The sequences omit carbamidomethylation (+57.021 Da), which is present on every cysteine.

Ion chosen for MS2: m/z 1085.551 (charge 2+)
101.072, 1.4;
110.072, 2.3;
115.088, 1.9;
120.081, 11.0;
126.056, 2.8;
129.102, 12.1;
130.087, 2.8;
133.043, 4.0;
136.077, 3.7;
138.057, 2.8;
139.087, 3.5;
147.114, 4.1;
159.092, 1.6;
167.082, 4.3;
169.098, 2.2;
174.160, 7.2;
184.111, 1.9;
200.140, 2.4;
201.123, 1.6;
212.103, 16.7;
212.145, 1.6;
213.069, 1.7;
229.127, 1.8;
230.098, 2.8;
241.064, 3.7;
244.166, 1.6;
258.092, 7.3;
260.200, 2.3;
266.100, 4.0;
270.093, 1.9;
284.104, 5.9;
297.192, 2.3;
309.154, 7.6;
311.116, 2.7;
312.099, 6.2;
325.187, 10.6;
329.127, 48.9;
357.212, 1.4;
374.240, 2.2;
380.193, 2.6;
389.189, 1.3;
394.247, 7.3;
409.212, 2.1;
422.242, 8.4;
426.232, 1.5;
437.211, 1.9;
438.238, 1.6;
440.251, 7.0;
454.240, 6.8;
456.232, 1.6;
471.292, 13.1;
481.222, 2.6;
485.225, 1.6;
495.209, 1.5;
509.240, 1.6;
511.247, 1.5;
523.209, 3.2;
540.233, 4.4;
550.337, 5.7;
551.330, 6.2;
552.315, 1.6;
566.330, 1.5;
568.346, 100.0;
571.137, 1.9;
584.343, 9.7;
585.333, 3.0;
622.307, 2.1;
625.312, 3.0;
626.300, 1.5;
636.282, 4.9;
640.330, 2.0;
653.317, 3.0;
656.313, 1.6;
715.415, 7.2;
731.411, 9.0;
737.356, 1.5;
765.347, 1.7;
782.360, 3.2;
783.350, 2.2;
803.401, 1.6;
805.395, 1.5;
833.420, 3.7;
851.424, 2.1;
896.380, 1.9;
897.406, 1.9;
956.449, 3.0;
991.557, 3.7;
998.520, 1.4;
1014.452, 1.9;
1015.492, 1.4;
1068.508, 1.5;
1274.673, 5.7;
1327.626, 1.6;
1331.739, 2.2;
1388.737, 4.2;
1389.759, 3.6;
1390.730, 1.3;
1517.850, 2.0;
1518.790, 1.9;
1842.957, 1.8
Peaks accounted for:
568.346 → y5+
329.127 → b3+
212.103 → internal PN
471.292 → y4+
129.102 → y1-H2O+
120.081 → F immonium
325.187 → internal PNL
422.242 → internal PPNI
309.154 → internal PPN
258.092 → b2+
715.415 → y6+
636.282 → b6-NH3+
540.233 → b5+
1388.737 → y13+
147.114 → y1+
133.043 → a1+
782.360 → b7+
625.312 → a6+
653.317 → b6+
130.087 → y1-NH3+
230.098 → a2+
311.116 → b3-H2O+
380.193 → internal PAPN
260.200 → y2+
169.098 → internal PA
374.240 → y3+
1331.739 → y12+
896.380 → b9+
357.212 → y3-NH3+
Peptide candidates:
1. CPAPNLEGGP[+15.9949]SVFIFPPNIK, probability 0.40
Precursor neutral mass: 2169.087 Da

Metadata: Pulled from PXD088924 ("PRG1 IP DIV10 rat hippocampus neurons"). Origin (species): Rattus norvegicus. Recorded for this sample: material: primary hippocampal neurons, immunoprecipitate; time: 10 days in vitro. Proteolysis was carried out with trypsin. Instrument of acquisition: Q Exactive HF-X. Multiply charged fragments may be listed at their singly charged m/z, since the data were charge-deconvoluted.